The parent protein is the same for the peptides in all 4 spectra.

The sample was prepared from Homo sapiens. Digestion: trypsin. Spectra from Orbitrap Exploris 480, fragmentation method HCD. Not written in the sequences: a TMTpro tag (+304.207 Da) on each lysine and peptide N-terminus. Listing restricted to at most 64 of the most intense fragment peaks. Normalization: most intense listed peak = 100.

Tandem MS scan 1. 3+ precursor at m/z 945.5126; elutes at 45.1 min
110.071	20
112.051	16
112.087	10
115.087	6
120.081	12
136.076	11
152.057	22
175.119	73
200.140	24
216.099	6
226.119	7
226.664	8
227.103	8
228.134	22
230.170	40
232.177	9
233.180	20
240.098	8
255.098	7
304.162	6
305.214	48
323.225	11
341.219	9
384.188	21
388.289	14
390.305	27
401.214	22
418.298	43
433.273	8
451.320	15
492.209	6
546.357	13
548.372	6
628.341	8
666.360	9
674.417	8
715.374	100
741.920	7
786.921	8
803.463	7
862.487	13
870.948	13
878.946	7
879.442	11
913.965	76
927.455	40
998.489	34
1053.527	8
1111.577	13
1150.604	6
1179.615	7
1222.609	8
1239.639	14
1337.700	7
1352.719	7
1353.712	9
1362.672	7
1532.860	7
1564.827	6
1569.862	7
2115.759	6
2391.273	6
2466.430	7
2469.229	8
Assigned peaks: y(1) +R 175.119, y(2) +E 304.162, y(3) +P 401.214, y(6) +GGL 628.341, y(7) +S 715.374, y(9) +PD 927.455, y(10) +A 998.489, y(11) +I 1111.577, y(12) +Q 1239.639, y(13) +I 1352.719, b(1) +I 418.298, b(2) +Q 546.357, b(3) +Q 674.417, b(4) +E 803.463, b(8)(2+) 741.920, b(10)(2+) +IQ 862.487, y(3)-NH3 384.188, y(12)-NH3 1222.609, a(1) 390.305, int(PE) 227.103, int(GGL) 228.134, imm(R-NH3) 112.087, intact tag 305.214, y(13) M+1 1353.712
Possible sequences:
* IQQESGCKIQIAPDSGGLPER (secure, 99%)

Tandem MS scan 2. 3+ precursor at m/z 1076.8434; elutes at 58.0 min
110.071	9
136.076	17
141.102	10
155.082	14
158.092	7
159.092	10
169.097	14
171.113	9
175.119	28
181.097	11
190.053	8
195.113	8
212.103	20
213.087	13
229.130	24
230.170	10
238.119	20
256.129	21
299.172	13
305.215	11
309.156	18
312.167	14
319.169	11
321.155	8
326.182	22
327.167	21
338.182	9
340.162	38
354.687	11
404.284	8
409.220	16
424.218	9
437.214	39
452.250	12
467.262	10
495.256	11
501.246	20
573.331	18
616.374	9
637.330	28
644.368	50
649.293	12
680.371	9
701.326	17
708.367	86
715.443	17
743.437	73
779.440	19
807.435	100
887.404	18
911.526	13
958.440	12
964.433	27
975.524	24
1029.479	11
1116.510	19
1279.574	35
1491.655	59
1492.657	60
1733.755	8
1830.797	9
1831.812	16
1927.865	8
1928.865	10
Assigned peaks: y(1) +R 175.119, y(2) +Y 338.182, y(3) +Y 501.246, y(5) +AE 701.326, y(6) +W 887.404, y(7) +A 958.440, y(8) +A 1029.479, y(9) +S 1116.510, y(10) +Y 1279.574, y(12) +PD 1491.655, y(15) +GGQ 1733.755, y(16) +P 1830.797, y(17) +P 1927.865, y(17)(2+) 964.433, b(1) +M(ox) 452.250, b(3) +GQ 637.330, b(4) +A 708.367, b(5) +V 807.435, b(7) +PA 975.524, y(1)-NH3 158.092, y(2)-NH3 321.155, b(3)-CH4SO 573.331, b(4)-CH4SO 644.368, b(5)-CH4SO 743.437, b(7)-CH4SO 911.526, a(4) 680.371, a(5) 779.440, int(PA-CO) 141.102, int(PG) 155.082, int(PA) 169.097, int(AV) 171.113, int(PP) 195.113, int(PGG) 212.103, int(PD) 213.087, int(PTG-H2O) 238.119, int(PTG) 256.129, int(QAV) 299.172, int(PPGG) 309.156, int(APTG) 327.167, int(PGGQ) 340.162, int(PAPTG) 424.218, int(PPGGQ) 437.214, int(PAPTGA) 495.256, imm(Y) 136.076, imm(W) 159.092, intact tag 305.215, y(12) M+1 1492.657, y(16) M+1 1831.812, y(17) M+1 1928.865
Possible sequences:
* M(ox)GQAVPAPTGAPPGGQPDYSAAWAEYYR (secure, 99%)

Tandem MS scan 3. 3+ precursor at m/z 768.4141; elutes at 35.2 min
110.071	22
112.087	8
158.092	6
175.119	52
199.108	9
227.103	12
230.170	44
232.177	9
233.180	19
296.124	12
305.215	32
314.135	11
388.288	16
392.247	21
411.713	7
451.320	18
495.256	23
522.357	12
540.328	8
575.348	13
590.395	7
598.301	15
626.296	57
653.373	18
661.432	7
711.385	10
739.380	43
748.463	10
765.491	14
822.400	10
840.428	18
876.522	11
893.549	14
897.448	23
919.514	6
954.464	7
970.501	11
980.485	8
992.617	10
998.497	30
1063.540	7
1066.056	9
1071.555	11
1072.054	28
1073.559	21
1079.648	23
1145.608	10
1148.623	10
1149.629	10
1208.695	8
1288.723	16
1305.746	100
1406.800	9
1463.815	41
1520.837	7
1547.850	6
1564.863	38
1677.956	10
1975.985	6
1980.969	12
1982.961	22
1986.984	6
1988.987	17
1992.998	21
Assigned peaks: y(1) +R 175.119, y(4) +SAK 765.491, y(5) +Q 893.549, y(6) +V 992.617, y(7) +S 1079.648, y(7)(2+) 540.328, y(8) +E 1208.695, y(9) +P 1305.746, y(9)(2+) 653.373, y(10) +T 1406.800, y(11) +G 1463.815, y(12) +T 1564.863, y(13) +L 1677.956, b(1) +S 392.247, b(2) +C 495.256, b(3) +M 626.296, b(4) +L 739.380, b(5) +T 840.428, b(6) +G 897.448, b(7) +T 998.497, y(1)-NH3 158.092, y(2)-NH3 590.395, y(3)-NH3 661.432, y(4)-NH3 748.463, y(5)-NH3 876.522, y(9)-NH3 1288.723, b(7)-H2O 980.485, a(3) 598.301, a(4) 711.385, a(7) 970.501, int(TP) 199.108, int(PE) 227.103, int(PES-H2O) 296.124, int(PES) 314.135, imm(R-NH3) 112.087, intact tag 305.215
Possible sequences:
* SCMLTGTPESVQSAKR (secure, 99%)

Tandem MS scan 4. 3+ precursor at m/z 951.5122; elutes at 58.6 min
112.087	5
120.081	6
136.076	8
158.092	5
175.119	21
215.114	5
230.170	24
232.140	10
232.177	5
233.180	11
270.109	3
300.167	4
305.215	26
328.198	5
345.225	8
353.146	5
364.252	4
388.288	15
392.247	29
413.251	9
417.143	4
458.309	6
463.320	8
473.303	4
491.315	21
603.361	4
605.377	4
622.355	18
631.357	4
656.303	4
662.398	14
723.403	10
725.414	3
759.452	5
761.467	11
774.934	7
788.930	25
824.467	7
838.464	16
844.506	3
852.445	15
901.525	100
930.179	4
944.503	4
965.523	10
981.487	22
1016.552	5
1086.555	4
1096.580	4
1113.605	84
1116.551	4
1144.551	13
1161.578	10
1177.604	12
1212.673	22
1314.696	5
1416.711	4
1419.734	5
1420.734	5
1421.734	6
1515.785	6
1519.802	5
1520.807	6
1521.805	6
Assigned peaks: y(1) +R 175.119, y(2) +G 232.140, y(3) +I 345.225, y(4) +I 458.309, y(5) +F 605.377, y(6) +G 662.398, y(7) +V 761.467, y(9) +GM(ox) 965.523, y(11) +PD 1177.604, b(1) +S 392.247, b(2) +V 491.315, b(3) +M 622.355, b(4) +T 723.403, b(5) +E 852.445, b(6) +E 981.487, b(7) +Y 1144.551, b(8)(2+) +K 788.930, b(9)(2+) +V 838.464, b(11)(2+) +PD 944.503, y(1)-NH3 158.092, y(2)-NH3 215.114, y(3)-NH3 328.198, y(8)-CH4SO 844.506, y(9)-CH4SO 901.525, y(10)-CH4SO 1016.552, y(11)-CH4SO 1113.605, y(12)-CH4SO 1212.673, b(2)-H2O 473.303, a(1) 364.252, a(2) 463.320, a(7) 1116.551, p-CH4SO(3+) 930.179, int(PDG) 270.109, int(PDGM(ox)) 417.143, int(EYK) 725.414, imm(R-NH3) 112.087, imm(F) 120.081, imm(Y) 136.076, intact tag 305.215
Possible sequences:
* SVMTEEYKVPDGM(ox)VGFIIGR (secure, 99%)

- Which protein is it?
  Far upstream element-binding protein 1 (FUBP1, Q96AE4).

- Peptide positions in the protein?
  SVMTEEYKVPDGMVGFIIGR (99-118), IQQESGCKIQIAPDSGGLPER (126-146), SCMLTGTPESVQSAKR (147-162), MGQAVPAPTGAPPGGQPDYSAAWAEYYR (593-620).

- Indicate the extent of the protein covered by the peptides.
  85 of the 644 residues, or 13%.